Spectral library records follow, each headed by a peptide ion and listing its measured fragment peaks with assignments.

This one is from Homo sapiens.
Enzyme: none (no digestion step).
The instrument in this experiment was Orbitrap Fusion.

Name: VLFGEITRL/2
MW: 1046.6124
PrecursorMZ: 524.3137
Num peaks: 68
84.081 3
86.096 57 imm(L/I)
108.044 2
118.086 1
120.081 15 imm(F)
129.102 3
132.102 7 y1
136.076 1
143.118 1
173.129 3
173.480 2
177.102 1 internal-FG-28
185.165 22 a2
199.180 1
205.097 3 internal-FG
213.160 16 b2
215.139 2 internal-IT
233.165 2
245.186 9
279.120 1
279.171 1
288.204 1 y2
319.140 1
334.140 3 internal-FGE
360.228 2 b3
373.281 1
389.251 5 y3
401.234 2
405.721 1
444.281 1
457.777 2
474.782 1 y8^2
479.262 1
502.335 7 y4
506.108 2
515.313 2 precursor-18^2
518.293 1
546.300 1
558.270 2
575.312 4
576.298 4
631.379 6 y5
659.375 1 b6
661.385 1
671.352 2
688.397 29 y6
689.387 20
704.374 1
722.384 7
734.419 1
757.447 1
769.459 1
774.475 1
784.437 1
785.443 3
801.463 7
802.466 50
807.451 2
835.469 100 y7
847.505 5
859.238 1
898.520 3 b8-18
915.553 26
916.542 11
948.552 6 y8
1007.450 1
1046.491 4
1047.623 81 precursor
Posterior probability: 99%

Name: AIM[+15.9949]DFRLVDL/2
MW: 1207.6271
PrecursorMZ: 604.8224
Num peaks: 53
86.095 14 imm(L/I)
110.071 2
120.081 2 imm(F)
132.102 3 y1
136.075 5
157.133 17 a2
173.129 3
173.485 9
180.102 1
185.128 6 b2
201.123 3
229.118 3 y2-18
247.129 11 y2
253.051 1
287.150 2
295.166 2
307.115 1
307.152 1
321.131 2
325.205 4
332.165 2 b3
376.184 1
389.921 1
397.795 1
433.693 1
460.285 1
481.761 3 b8^2
539.774 2
562.271 1
573.273 2
587.242 2
611.838 3
615.384 2 y5
631.356 5
679.324 2
746.385 3
751.360 2
762.449 12 y6
778.391 2
785.326 2
791.290 2
830.423 4
863.447 4 b7
877.478 16 y7
893.417 5
924.437 2
960.514 9 y8-64
962.515 21 b8
968.518 3
973.052 2
1024.513 33 y8
1077.537 15 b9
1208.636 100 precursor
Posterior probability: 99%

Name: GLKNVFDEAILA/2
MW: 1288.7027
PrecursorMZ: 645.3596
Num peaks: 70
110.071 4
120.080 4 imm(F)
129.102 4
132.102 1
136.075 3
157.133 1
173.128 2
173.481 4
185.164 1
187.144 2
201.123 2
203.138 8 y2
225.098 1
227.175 1
229.117 1
296.135 1
318.129 3
391.161 1
392.143 1 internal-FDE
409.219 1
412.676 2
413.251 1 b4
429.270 1
457.203 1
463.180 2 internal-FDEA
497.319 1
498.745 1
512.319 2 b5
527.748 1
530.297 2
547.846 1
566.253 1
566.754 2
587.283 2
588.767 3
600.362 1
603.885 1
634.880 2
638.904 2
639.035 6
639.362 1
659.390 1 b6
726.340 2
751.949 2
774.413 2 b7
780.480 1
804.385 2
808.492 2
893.559 1
900.538 2
903.454 3 b8
917.463 1
927.409 1
940.474 2
959.232 1
974.493 17 b9
992.630 2
1040.505 3
1059.587 1 a10
1070.549 2 b10-17
1087.576 42 b10
1093.681 3
1121.379 1
1172.664 5 a11
1175.523 7
1200.661 27 b11
1244.583 4
1288.609 100
1289.719 47
1614.974 15
Posterior probability: 99%